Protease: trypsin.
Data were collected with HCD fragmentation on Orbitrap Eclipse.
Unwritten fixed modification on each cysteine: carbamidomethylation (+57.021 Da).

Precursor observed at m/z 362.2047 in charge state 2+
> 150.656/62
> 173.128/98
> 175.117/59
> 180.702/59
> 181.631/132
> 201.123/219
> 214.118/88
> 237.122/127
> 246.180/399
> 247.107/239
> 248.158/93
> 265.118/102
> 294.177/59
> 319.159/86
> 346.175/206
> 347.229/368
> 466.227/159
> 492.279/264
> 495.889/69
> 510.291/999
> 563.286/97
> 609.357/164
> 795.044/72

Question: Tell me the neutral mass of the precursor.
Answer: 722.395 Da, which is the difference m/z − 1.00728 multiplied by 2.

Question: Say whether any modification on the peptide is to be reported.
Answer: No modifications to list.

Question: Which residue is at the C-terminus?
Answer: Lysine, i.e. K.

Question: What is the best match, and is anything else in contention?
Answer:
1. GGVYTVK (95%)

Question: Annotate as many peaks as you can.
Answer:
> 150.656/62 none
> 173.128/98 internal TV-CO
> 175.117/59 none
> 180.702/59 none
> 181.631/132 none
> 201.123/219 internal TV
> 214.118/88 b3
> 237.122/127 internal YT-CO
> 246.180/399 y2
> 247.107/239 internal YT-H2O
> 248.158/93 none
> 265.118/102 internal YT
> 294.177/59 none
> 319.159/86 none
> 346.175/206 none
> 347.229/368 y3
> 466.227/159 none
> 492.279/264 y4-H2O
> 495.889/69 none
> 510.291/999 y4
> 563.286/97 none
> 609.357/164 y5
> 795.044/72 none